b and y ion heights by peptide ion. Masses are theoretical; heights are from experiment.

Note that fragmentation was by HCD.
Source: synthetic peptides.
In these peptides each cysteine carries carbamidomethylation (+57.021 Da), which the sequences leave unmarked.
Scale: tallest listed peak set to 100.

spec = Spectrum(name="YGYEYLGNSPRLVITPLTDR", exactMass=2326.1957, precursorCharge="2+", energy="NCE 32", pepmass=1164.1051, peakList=[(175.119,100,"y1"),(221.092,3,"b2"),(384.155,8,"b3"),(513.198,10,"b4"),(601.330,29,"y5"),(640.888,17,"y11²⁺"),(676.261,3,"b5"),(684.404,3,"y12²⁺"),(702.378,16,"y6"),(769.936,6,"y14²⁺"),(789.345,3,"b6"),(815.462,8,"y7"),(826.478,3,"y15²⁺"),(908.010,30,"y16²⁺"),(914.531,3,"y8"),(1027.615,7,"y9"),(1625.832,3,"b14"),(1726.880,3,"b15")])

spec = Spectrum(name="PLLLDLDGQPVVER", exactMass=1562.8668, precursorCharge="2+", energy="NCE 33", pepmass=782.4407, peakList=[(175.119,22,"y1"),(211.144,100,"b2"),(304.162,6,"y2"),(324.228,51,"b3"),(552.339,17,"b5"),(599.351,29,"y5"),(677.372,26,"y12²⁺"),(784.431,43,"y7"),(899.458,30,"y8"),(1012.542,29,"y9"),(1127.569,37,"y10"),(1240.653,36,"y11"),(1353.737,31,"y12")])

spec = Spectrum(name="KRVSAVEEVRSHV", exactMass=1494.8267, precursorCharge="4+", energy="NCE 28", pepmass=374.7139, peakList=[(118.086,23,"y1"),(249.643,5,"y4²⁺"),(255.145,4,"y2"),(299.177,100,"y5²⁺"),(318.838,10,"y8³⁺"),(321.208,8,"b6²⁺"),(342.177,4,"y3"),(363.698,15,"y6²⁺"),(385.730,7,"b7²⁺"),(414.570,3,"b11³⁺"),(428.220,99,"y7²⁺"),(450.251,11,"b8²⁺"),(456.585,40,"y12³⁺"),(460.257,14,"b12³⁺"),(477.754,78,"y8²⁺"),(498.278,9,"y4"),(513.272,23,"y9²⁺"),(542.341,10,"b5"),(556.788,13,"y10²⁺"),(597.347,10,"y5"),(621.352,11,"b11²⁺"),(641.409,4,"b6"),(726.389,15,"y6"),(770.452,3,"b7"),(855.432,15,"y7")])

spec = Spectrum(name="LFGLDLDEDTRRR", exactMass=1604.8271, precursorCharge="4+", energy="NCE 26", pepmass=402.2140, peakList=[(175.119,11,"y1"),(196.794,2,"y4³⁺"),(235.137,1,"y5³⁺"),(244.164,1,"y3²⁺"),(261.160,9,"b2"),(278.151,3,"y6³⁺"),(294.688,13,"y4²⁺"),(316.493,2,"y7³⁺"),(318.181,6,"b3"),(331.220,1,"y2"),(352.202,7,"y5²⁺"),(354.188,5,"y8³⁺"),(392.530,4,"y9³⁺"),(416.723,24,"y6²⁺"),(430.225,7,"y10³⁺"),(431.265,1,"b4"),(449.232,17,"y11³⁺"),(474.236,38,"y7²⁺"),(498.255,14,"y12³⁺"),(530.778,34,"y8²⁺"),(546.292,5,"b5"),(588.292,100,"y9²⁺"),(644.834,17,"y10²⁺"),(673.345,38,"y11²⁺")])

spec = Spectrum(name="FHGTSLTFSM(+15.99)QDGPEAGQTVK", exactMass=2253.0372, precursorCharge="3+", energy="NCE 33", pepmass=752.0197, peakList=[(147.113,47,"y1"),(246.181,18,"y2"),(285.135,57,"b2"),(342.156,10,"b3"),(347.229,25,"y3"),(415.224,36,"y8²⁺"),(443.204,9,"b4"),(475.287,9,"y4"),(530.236,13,"b5"),(532.309,51,"y5"),(603.346,50,"y6"),(643.320,32,"b6"),(732.389,14,"y7"),(744.367,41,"b7"),(829.441,60,"y8"),(886.463,100,"y9"),(891.436,30,"b8"),(978.468,19,"b9"),(1001.490,56,"y10"),(1129.548,23,"y11")])

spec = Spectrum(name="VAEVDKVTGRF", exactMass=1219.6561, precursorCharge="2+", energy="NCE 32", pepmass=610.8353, peakList=[(166.086,5,"y1"),(171.113,58,"b2"),(300.155,68,"b3"),(322.187,1,"y2"),(354.214,11,"y6²⁺"),(379.209,11,"y3"),(399.224,7,"b4"),(411.727,11,"y7²⁺"),(461.261,23,"y8²⁺"),(480.257,50,"y4"),(514.251,6,"b5"),(525.783,42,"y9²⁺"),(528.296,10,"b10²⁺"),(561.301,77,"y10²⁺"),(579.325,62,"y5"),(642.346,5,"b6"),(707.420,59,"y6"),(741.414,9,"b7"),(822.447,100,"y7"),(921.515,40,"y8"),(1050.558,34,"y9"),(1121.595,10,"y10")])

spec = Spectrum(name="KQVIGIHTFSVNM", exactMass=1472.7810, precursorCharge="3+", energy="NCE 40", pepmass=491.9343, peakList=[(150.058,100,"y1"),(257.161,17,"b2"),(264.101,16,"y2"),(356.229,21,"b3"),(388.742,43,"b7²⁺"),(439.266,42,"b8²⁺"),(469.313,7,"b4"),(512.801,8,"b9²⁺"),(556.317,14,"b10²⁺"),(605.851,2,"b11²⁺"),(639.419,31,"b6"),(776.478,11,"b7"),(877.525,3,"b8"),(1024.594,3,"b9")])

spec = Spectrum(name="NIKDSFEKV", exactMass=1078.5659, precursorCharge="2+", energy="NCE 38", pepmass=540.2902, peakList=[(118.086,17,"y1"),(228.134,24,"b2"),(246.181,93,"y2"),(375.224,14,"y3"),(426.727,11,"y7²⁺"),(471.256,23,"b4"),(522.292,10,"y4"),(558.288,16,"b5"),(609.324,33,"y5"),(705.357,17,"b6"),(724.351,47,"y6"),(852.446,100,"y7")])